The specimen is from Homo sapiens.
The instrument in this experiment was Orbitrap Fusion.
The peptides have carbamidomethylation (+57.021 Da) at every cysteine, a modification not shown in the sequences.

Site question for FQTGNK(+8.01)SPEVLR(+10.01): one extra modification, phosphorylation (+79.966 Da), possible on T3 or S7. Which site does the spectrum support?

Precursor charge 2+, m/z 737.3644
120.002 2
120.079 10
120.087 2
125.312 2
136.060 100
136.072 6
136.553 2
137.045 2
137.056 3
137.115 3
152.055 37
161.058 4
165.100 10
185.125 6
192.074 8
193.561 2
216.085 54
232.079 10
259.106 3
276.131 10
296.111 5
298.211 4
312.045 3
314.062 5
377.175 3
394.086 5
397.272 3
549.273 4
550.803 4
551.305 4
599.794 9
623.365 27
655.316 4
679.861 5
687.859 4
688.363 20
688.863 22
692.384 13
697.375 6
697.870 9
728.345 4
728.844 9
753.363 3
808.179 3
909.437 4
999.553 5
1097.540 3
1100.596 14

The modification is located at S7, i.e. FQTGNK(+8.01)S(+79.97)PEVLR(+10.01). Agreement with b3+ at 377.175, y9++ at 549.273 and y9+ at 1097.540 is found for S7 but not for T3.

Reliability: 99%
Peak labels:
120.079,immonium F
185.125,y1+
259.106,b2-NH3+
276.131,b2+
298.211,y2+
377.175,b3+
397.272,y3+
549.273,y9++
550.803,y10-H3PO4++
551.305,y10-H3PO4++ isotope
599.794,y10++
623.365,y5+
655.316,y11-NH3++
688.363,prec-H3PO4++
688.863,prec-H3PO4++ isotope
692.384,y6-H3PO4+
728.345,prec-H2O++
728.844,prec-NH3++
753.363,b7-H3PO4+
909.437,y7-NH3+
999.553,y9-H3PO4+
1097.540,y9+
1100.596,y10-H3PO4+